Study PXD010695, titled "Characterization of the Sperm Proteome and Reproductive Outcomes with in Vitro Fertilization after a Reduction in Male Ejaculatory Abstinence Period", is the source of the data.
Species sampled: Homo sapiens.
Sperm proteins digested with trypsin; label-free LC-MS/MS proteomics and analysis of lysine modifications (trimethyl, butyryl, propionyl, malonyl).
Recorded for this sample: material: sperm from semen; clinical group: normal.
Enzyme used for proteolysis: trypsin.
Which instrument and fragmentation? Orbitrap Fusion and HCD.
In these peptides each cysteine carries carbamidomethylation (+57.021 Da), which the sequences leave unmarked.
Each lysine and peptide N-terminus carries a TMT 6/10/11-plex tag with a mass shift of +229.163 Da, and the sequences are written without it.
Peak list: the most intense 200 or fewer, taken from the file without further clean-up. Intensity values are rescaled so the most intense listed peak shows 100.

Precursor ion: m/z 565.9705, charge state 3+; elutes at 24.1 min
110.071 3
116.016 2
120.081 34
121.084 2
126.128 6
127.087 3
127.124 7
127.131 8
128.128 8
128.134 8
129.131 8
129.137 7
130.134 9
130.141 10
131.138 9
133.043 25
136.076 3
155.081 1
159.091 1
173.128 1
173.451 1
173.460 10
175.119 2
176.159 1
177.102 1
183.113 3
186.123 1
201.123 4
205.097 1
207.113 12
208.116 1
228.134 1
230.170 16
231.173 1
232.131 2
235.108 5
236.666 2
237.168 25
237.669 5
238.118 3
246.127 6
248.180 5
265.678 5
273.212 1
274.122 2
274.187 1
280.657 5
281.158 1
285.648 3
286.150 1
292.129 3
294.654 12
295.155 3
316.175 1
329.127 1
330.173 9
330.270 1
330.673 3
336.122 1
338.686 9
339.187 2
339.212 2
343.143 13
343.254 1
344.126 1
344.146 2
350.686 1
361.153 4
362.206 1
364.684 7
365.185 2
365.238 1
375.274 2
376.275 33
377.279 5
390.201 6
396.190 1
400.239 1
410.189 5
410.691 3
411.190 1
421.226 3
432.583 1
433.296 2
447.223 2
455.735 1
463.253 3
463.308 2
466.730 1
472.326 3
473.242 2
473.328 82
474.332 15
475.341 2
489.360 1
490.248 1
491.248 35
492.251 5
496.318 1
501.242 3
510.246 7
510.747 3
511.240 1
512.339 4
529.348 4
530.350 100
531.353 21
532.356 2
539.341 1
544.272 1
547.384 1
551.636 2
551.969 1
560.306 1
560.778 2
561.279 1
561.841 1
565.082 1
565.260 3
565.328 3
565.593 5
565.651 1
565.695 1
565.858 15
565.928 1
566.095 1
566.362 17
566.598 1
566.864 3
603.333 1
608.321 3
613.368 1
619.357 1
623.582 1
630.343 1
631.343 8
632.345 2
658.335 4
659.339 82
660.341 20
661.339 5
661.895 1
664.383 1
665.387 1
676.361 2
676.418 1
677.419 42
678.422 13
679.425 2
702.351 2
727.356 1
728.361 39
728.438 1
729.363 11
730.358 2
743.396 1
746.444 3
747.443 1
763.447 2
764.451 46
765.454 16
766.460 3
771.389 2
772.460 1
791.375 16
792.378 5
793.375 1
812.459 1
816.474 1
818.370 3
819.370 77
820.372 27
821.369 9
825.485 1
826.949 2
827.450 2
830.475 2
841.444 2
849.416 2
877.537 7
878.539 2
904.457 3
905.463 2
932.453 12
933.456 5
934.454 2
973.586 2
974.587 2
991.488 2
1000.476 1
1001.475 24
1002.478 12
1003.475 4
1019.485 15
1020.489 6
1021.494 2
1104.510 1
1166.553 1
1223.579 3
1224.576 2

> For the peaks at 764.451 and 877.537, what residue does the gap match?
The step is 113.086; leucine or isoleucine (L/I) has residue mass 113.084 and matches it.

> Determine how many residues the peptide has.
The peptide has 11 residues.

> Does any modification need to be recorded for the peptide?
Modifications to report: none.

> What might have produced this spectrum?
CTPACISFGPK
Match confidence: firm, 99%

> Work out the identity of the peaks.
- imm(F), 120.081
- imm(F) iso1, 121.084
- tag reporter, 126.128
- int. GP-CO, 127.087
- tag reporter, 127.124
- tag reporter, 127.131
- tag reporter, 128.128
- tag reporter, 128.134
- tag reporter, 129.131
- tag reporter, 129.137
- tag reporter, 130.134
- tag reporter, 130.141
- tag reporter, 131.138
- imm(C(cam)), 133.043
- int. GP, 155.081
- int. IS-CO, 173.128
- int. FG-CO, 177.102
- int. IS-H2O, 183.113
- int. IS, 201.123
- int. FG, 205.097
- int. SF-CO, 207.113
- int. SF-CO iso1, 208.116
- cleaved tag, 230.170
- cleaved tag iso1, 231.173
- int. SF, 235.108
- y2²⁺, 237.168
- y2²⁺ iso1, 237.669
- int. CI-CO, 246.127
- y3²⁺, 265.678
- int. CI, 274.122
- int. SFG, 292.129
- int. PAC, 329.127
- y4²⁺, 339.212
- int. CIS-H2O, 343.143
- int. CIS-H2O iso1, 344.146
- int. CIS, 361.153
- a1, 362.206
- y1, 376.275
- y1 iso1, 377.279
- b1, 390.201
- a2, 463.253
- b2-H2O, 473.242
- y2, 473.328
- y2 iso1, 474.332
- b2, 491.248
- b2 iso1, 492.251
- y3-H2O, 512.339
- y3, 530.350
- y3 iso1, 531.353
- y3 iso2, 532.356
- y9²⁺, 603.333
- a4, 631.343
- a4 iso1, 632.345
- b4, 659.339
- b4 iso1, 660.341
- b4 iso2, 661.339
- y4, 677.419
- y4 iso1, 678.422
- y4 iso2, 679.425
- y5-H2O, 746.444
- y5-H2O iso1, 747.443
- y5, 764.451
- y5 iso1, 765.454
- y5 iso2, 766.460
- a5, 791.375
- a5 iso1, 792.378
- a5 iso2, 793.375
- b5, 819.370
- b5 iso1, 820.372
- b5 iso2, 821.369
- y6, 877.537
- y6 iso1, 878.539
- a6, 904.457
- a6 iso1, 905.463
- b6, 932.453
- b6 iso1, 933.456
- b6 iso2, 934.454
- a7, 991.488
- b7-H2O, 1001.475
- b7-H2O iso1, 1002.478
- b7-H2O iso2, 1003.475
- b7, 1019.485
- b7 iso1, 1020.489
- b7 iso2, 1021.494
- b8, 1166.553
- b9, 1223.579
- b9 iso1, 1224.576

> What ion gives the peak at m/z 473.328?
Assignment for m/z 473.328: y2, i.e. the last 2 residues (PK), charge 1+.